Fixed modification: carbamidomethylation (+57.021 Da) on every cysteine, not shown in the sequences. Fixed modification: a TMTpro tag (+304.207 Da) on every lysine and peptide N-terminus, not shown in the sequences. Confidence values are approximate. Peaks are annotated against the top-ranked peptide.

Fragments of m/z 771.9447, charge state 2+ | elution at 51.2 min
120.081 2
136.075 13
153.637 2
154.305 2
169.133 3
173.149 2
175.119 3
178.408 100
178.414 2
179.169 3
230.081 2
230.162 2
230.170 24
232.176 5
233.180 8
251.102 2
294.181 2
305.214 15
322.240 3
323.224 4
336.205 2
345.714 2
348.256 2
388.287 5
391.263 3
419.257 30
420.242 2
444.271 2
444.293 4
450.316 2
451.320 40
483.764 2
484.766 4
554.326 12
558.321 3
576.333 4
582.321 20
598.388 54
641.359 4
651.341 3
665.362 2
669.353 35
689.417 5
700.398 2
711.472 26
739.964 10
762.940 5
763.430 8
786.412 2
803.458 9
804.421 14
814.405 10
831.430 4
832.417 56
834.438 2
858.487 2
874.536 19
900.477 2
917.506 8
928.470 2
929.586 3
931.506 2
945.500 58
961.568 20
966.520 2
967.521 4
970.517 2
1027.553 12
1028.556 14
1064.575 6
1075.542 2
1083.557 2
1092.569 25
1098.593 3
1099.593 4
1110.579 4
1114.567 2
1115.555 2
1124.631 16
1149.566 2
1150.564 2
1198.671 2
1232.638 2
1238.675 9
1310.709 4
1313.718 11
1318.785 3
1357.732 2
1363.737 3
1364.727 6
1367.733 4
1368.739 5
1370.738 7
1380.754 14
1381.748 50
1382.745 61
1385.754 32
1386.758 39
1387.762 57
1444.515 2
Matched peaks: 451.320 = y1, 598.388 = y2, 711.472 = y3, 874.536 = y4, 961.568 = y5, 1124.631 = y6, 419.257 = b1, 582.321 = b2, 669.353 = b3, 832.417 = b4, 945.500 = b5, 1092.569 = b6, 651.341 = b3-18, 814.405 = b4-18, 928.470 = b5-17, 1075.542 = b6-17, 391.263 = a1, 554.326 = a2, 641.359 = a3, 804.421 = a4, 917.506 = a5, 1064.575 = a6, 762.940 = parent-18^2, 763.430 = parent-17^2, 251.102 = int. YS, 120.081 = imm F, 136.075 = imm Y, 305.214 = tag ion
What it could be:
- NYSYIFK 0.99
Formula: C62[13C]14H113N11[15N]4O18; Calculated monoisotopic mass: 1541.8739 Da; Explained intensity: 45%; Bonds covered: 6 of 6; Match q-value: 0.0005; Termini: one end was not made by the enzyme

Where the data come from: The specimen is from Homo sapiens. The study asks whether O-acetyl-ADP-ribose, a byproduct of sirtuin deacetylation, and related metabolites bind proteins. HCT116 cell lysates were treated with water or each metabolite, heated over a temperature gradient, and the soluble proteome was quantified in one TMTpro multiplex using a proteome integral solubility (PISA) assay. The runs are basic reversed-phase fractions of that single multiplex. Sample details: strain: HCT116; material: cell lysate; extract: soluble fraction after 48-58 °C heat gradient; multiplexed treatments: water control, O-acetyl-ADP-ribose, ADP-ribose, nicotinamide, NAD, AMP (1 mM each). The enzyme used for digestion was trypsin. The instrument in this experiment was Orbitrap Fusion Lumos; ions were fragmented by HCD.